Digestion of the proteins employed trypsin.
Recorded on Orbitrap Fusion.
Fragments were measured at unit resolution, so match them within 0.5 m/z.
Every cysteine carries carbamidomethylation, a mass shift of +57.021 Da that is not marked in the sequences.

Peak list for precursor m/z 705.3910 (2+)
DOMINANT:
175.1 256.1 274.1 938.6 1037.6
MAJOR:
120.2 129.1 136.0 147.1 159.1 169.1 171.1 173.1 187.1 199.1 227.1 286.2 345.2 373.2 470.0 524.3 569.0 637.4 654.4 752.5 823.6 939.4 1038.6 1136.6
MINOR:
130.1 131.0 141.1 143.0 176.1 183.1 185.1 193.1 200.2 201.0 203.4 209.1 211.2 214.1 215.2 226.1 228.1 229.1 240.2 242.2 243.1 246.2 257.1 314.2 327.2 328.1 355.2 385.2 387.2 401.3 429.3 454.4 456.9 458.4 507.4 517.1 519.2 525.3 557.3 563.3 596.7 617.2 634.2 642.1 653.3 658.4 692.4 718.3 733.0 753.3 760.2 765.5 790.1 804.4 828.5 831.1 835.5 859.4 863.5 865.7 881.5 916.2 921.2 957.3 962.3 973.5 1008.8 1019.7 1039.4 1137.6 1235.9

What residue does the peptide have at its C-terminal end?
Arginine (R).

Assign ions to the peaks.
147.1	a2
175.1	y1 or b2
246.2	a3
256.1	b3-H2O or y2-H2O
274.1	y2 or b3
345.2	a4
355.2	b4-H2O
373.2	b4
387.2	y3
470.0	y8++
524.3	y4
525.3	y4 isotope
569.0	y10++ or b11++
653.3	y5
658.4	b7
752.5	y6
753.3	y6 isotope
823.6	y7
938.6	y8
939.4	y8 isotope
1037.6	y9
1038.6	y9 isotope
1136.6	y10 or b11

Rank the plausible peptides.
  SSVVVDAVEHLVR (99%)

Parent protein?
RNA-binding protein KhpA (khpA, I7FJ98), residues 2 to 14.

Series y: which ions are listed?
y3, y4, y5, y6, y7, y8 and y9.

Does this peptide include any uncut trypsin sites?
Count: 0.